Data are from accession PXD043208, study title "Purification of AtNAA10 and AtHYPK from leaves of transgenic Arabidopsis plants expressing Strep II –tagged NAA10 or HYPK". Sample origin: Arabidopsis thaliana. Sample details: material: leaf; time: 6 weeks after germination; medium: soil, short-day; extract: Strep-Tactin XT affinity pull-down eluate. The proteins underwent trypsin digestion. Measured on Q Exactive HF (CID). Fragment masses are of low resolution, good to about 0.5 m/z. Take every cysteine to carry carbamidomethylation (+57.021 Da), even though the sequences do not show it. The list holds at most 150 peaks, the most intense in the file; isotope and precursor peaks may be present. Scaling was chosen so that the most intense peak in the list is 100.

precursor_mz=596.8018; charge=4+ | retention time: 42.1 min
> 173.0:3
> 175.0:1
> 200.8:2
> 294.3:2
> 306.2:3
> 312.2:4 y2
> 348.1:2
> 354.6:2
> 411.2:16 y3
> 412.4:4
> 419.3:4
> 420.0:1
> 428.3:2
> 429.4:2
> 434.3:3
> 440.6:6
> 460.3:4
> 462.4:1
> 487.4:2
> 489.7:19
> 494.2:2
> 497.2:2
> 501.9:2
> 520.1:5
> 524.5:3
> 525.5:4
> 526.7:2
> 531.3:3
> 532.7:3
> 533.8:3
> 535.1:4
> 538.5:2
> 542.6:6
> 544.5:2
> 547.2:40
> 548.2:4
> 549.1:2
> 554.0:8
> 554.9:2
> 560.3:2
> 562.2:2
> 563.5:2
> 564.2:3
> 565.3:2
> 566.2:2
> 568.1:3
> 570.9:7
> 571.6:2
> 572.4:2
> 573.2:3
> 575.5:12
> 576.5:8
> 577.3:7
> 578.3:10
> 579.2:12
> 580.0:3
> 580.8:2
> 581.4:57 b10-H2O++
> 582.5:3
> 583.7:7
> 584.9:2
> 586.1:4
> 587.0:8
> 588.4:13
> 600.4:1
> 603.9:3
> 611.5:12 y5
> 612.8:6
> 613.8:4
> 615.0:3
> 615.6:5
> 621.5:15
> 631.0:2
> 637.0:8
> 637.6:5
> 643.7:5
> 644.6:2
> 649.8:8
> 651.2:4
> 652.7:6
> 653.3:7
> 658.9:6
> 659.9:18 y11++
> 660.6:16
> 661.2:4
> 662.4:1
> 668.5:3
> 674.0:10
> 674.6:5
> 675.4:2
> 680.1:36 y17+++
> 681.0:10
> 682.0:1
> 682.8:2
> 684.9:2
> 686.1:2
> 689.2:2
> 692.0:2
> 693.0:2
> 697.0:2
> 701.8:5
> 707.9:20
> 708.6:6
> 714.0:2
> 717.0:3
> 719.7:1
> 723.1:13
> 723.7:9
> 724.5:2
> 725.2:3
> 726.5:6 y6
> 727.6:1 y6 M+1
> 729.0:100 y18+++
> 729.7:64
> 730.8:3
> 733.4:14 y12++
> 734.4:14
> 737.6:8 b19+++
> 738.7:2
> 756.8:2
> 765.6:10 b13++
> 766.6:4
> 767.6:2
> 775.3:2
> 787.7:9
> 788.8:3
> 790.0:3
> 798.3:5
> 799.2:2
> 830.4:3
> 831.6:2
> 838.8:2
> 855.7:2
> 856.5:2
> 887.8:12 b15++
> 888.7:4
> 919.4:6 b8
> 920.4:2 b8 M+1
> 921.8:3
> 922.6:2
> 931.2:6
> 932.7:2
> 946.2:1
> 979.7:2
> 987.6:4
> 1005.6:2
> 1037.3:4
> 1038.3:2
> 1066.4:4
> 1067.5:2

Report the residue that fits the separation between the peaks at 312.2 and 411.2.
The spacing of 99.0 matches valine (V), whose residue mass is 99.1.

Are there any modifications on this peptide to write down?
Yes, list oxidation on M3.

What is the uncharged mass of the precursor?
Mass (neutral) 2383.178 Da, computed as (m/z − 1.00728) × 4.

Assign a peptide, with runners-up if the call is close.
SLM(+15.99)EANKEFLGRHEDSLVHR
Chance of being right: 99%

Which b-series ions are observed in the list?
b8, b13, b15 and b19.

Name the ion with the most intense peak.
You are looking at y18+++ at m/z 729.0, which corresponds to the last 18 residues (MEANKEFLGRHEDSLVHR), charge 3+.

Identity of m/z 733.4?
Ion: y12++. m/z: 733.4. Corresponds to the last 12 residues (FLGRHEDSLVHR), charge 2+.

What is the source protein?
N-terminal acetyltransferase A complex auxiliary subunit NAA15 (NAA15, Q8VZM1), residues 747 to 766 (shared; other genes: 2).